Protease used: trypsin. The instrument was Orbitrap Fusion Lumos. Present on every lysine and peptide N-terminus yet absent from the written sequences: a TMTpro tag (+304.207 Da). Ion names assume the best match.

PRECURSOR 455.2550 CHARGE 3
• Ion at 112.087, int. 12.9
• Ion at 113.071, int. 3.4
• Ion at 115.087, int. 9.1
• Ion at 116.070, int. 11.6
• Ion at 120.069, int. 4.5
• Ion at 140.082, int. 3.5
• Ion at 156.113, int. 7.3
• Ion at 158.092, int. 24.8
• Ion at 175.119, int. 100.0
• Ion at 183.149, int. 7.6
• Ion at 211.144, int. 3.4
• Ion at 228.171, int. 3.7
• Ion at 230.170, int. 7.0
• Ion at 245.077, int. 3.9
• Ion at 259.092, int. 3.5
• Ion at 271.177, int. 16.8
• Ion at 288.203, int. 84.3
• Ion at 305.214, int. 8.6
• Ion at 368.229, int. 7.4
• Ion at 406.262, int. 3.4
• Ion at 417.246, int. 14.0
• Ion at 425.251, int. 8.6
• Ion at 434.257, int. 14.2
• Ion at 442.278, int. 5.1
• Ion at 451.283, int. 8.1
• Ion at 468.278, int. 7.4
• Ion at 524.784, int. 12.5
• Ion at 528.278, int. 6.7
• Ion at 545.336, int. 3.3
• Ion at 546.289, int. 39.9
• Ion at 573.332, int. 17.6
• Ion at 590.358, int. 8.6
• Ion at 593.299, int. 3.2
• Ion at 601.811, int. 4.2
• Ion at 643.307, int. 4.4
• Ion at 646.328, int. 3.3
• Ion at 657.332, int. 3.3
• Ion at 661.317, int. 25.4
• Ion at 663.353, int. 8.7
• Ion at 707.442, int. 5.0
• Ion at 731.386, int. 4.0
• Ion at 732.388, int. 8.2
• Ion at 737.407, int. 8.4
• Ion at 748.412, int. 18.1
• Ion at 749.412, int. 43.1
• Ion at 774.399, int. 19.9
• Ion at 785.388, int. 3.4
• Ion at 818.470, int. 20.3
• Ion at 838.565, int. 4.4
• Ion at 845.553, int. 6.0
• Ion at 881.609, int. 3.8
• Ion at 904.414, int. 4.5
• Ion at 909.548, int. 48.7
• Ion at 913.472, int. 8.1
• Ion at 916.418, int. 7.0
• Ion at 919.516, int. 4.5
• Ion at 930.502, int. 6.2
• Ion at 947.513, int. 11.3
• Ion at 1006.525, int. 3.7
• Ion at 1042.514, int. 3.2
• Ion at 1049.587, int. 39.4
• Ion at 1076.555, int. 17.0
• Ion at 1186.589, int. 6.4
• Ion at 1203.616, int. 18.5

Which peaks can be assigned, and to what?
y1 +R 175.119 | y2 +L 288.203 | y3 +E 417.246 | y4 +E 546.289 | y5 +D 661.317 | y6 +L 774.399 | y7 +R 930.502 | b1 +E 434.257 | b2 +R 590.358 | b4 +LD 818.470 | b5 +E 947.513 | b6 +E 1076.555 | y1-NH3 158.092 | y2-NH3 271.177 | y4-H2O 528.278 | y5-H2O 643.307 | y7-NH3 913.472 | b2-NH3 573.332 | a1 406.262 | a5 919.516 | internal DE 245.077 | internal EE 259.092 | immonium R-NH3 112.087 | cleaved tag 305.214

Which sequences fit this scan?
ERLDEELR 99%

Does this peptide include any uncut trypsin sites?
Yes, 1: after R2.

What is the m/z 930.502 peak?
You are looking at y7 at m/z 930.502, which corresponds to the last 7 residues (RLDEELR), charge 1+.

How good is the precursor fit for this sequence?
The m/z calculates to 455.2549, so the error is +0.3 ppm.

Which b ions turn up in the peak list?
b1, b2, b4, b5 and b6.